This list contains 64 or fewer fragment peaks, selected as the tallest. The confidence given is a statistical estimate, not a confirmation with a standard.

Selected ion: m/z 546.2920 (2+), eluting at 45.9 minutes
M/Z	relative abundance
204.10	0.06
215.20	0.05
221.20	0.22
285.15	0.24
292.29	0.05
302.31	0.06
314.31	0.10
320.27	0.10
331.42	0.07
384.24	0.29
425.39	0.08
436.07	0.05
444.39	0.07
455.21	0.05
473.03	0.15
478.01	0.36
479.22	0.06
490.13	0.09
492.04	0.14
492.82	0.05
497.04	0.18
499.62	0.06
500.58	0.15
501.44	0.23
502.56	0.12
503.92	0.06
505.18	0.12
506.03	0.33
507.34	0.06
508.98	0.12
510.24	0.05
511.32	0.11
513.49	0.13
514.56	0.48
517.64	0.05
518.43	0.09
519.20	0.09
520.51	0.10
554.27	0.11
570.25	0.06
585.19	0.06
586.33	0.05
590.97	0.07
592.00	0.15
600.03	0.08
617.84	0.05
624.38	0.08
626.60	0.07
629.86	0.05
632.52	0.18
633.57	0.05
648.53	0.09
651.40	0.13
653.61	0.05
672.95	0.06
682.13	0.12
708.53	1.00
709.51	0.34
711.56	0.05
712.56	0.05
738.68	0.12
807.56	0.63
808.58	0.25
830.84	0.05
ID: M[Oxidation]HVGLLYSR
Chance of being right: 0.90
PTMs: oxidation on M1
Chemical formula: C48H78N14O13S
Calculated monoisotopic mass: 1090.5594 Da
Precursor mass error: +9.2 ppm
Cleavages seen: 6 of 8
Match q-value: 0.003
Organism: Haloferax volcanii
Residues the ladder does not order: Y7-R9
Fragment annotation:
| m/z | ion |
|---|---|
| 285.15 | b2 |
| 384.24 | b3 |
| 425.39 | y3 |
| 473.03 | y8^2+ |
| 554.27 | b5 |
| 651.40 | y5 |
| 708.53 | y6 |
| 709.51 | y6 13C |
| 807.56 | y7 |
| 808.58 | y7 13C |

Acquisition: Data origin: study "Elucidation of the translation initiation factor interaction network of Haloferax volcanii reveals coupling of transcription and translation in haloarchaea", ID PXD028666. Taxon: Haloferax volcanii. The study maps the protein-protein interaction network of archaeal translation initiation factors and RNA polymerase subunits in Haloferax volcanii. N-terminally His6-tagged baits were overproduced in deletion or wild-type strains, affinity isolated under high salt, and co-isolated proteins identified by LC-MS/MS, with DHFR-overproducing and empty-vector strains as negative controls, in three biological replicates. Sample details: material: cytoplasmic extract, nickel affinity eluate; extract: His6-tag co-affinity isolation, tryptic digest. Digestion protease: trypsin. The instrument was LTQ Orbitrap Velos, and the fragmentation method was CID. Fragment tolerance: 0.5 m/z.